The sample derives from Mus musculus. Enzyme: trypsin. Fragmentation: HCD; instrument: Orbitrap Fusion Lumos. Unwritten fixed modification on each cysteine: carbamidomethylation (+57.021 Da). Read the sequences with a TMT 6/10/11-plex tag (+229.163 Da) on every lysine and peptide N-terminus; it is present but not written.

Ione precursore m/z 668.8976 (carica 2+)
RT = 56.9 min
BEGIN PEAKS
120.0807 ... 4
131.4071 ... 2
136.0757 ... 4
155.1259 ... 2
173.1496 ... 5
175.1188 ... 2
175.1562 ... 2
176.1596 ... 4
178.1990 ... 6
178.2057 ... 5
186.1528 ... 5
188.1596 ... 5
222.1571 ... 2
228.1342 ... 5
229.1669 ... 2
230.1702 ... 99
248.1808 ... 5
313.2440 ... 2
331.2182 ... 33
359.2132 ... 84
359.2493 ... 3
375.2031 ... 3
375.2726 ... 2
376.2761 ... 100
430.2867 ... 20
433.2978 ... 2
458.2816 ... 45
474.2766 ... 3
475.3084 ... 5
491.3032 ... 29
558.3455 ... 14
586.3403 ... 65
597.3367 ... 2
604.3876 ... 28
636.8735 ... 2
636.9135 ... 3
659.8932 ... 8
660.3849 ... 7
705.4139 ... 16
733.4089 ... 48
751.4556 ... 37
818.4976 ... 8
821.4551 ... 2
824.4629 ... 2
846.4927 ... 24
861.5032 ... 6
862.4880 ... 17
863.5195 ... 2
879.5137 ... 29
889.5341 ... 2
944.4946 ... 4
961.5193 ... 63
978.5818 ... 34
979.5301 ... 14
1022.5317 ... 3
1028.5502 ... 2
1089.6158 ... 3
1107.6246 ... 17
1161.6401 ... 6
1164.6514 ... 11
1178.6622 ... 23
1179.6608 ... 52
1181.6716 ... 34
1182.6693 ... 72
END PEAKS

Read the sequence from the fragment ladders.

The 2+ precursor ion, m/z 668.8976, has neutral mass 1335.781 Da.

y ladder, read from the C-terminal end, beginning with water plus a proton (19.018):
y1 376.2761: +357.2583 = K(+229.16)
y2 491.3032: +115.0271 = D
y3 604.3876: +113.0844 = L/I
y4 751.4556: +147.0680 = F
y5 879.5137: +128.0581 = Q
y6 978.5818: +99.0681 = V
Final y -> MH+: 358.21 = E with the terminal +229.16

The b-ion series, read from the N-terminus, with a start of 1.007 (one proton):
b1 359.2132: +358.2059 = E with the terminal +229.16
b2 458.2816: +99.0684 = V
b3 586.3403: +128.0587 = Q
b4 733.4089: +147.0686 = F
b5 846.4927: +113.0838 = L/I
b6 961.5193: +115.0266 = D
Subtracting water and the last b ion from MH+: 357.26 = K(+229.16)

Sequence matched: EVQFLDK (theoretical mass 1335.780 Da). The mass differences alone cannot distinguish L from I.

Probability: 99%
Fragment matches: y1+ at 376.2761 | tag ion at 230.1702 | b1+ at 359.2132 | b3+ at 586.3403 | b6+ at 961.5193 | b4+ at 733.4089 | b2+ at 458.2816 | y4+ at 751.4556 | y6+ at 978.5818 | a1+ at 331.2182 | y5+ at 879.5137 | y2+ at 491.3032 | y3+ at 604.3876 | b5+ at 846.4927 | a2+ at 430.2867 | y5-NH3+ at 862.4880 | a4+ at 705.4139 | a3+ at 558.3455 | a5+ at 818.4976 | parent-H2O++ at 659.8932 | parent-NH3++ at 660.3849 | y5-H2O+ at 861.5032 | int VQ at 228.1342 | F immonium at 120.0807 | b6-NH3+ at 944.4946 | y2-NH3+ at 474.2766 | int VQF at 375.2031 | y1-NH3+ at 359.2493